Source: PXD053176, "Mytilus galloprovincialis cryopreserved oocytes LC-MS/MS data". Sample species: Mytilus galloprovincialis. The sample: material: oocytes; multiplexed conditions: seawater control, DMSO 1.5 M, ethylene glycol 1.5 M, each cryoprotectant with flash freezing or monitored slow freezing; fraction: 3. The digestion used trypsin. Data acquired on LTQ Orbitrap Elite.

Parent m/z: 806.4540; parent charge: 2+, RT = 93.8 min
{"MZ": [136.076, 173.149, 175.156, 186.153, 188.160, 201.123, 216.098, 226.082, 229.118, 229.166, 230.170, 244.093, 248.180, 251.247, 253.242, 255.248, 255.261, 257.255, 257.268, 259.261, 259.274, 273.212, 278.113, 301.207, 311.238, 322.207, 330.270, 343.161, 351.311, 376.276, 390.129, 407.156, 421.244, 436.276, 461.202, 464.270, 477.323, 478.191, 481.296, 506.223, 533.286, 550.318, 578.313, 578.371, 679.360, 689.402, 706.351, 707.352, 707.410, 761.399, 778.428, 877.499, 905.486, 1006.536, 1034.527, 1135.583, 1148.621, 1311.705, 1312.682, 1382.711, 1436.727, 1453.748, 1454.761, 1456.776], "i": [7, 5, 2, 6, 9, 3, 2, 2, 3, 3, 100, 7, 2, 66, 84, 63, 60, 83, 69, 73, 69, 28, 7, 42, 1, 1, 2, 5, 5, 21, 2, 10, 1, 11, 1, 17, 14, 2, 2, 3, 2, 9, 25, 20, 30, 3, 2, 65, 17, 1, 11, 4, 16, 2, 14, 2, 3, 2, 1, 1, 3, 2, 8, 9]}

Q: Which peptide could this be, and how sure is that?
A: [TMT6plex]-AYNEVVETTK[TMT6plex] [99%]

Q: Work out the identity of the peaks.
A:
- imm. Y, 136.076
- tag ion, 230.170
- a1, 273.212
- b1, 301.207
- int. NEV, 343.161
- y1, 376.276
- int. YNE, 407.156
- a2, 436.276
- b2, 464.270
- y2, 477.323
- int. YNEV, 506.223
- a3, 550.318
- b3, 578.313
- y3, 578.371
- a4, 679.360
- y4-H2O, 689.402
- b4, 707.352
- y4, 707.410
- a6, 877.499
- b6, 905.486
- a7, 1006.536
- b7, 1034.527
- b8, 1135.583
- y9, 1311.705

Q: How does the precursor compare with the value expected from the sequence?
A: m/z calculated: 806.4533. Resulting error: +0.8 ppm.

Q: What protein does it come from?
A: VWFD domain-containing protein (MGAL_10B075027, A0A8B6DL53), residues 876 to 885.

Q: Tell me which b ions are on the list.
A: b1, b2, b3, b4, b6, b7 and b8.

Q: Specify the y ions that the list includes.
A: y1, y2, y3, y4 and y9.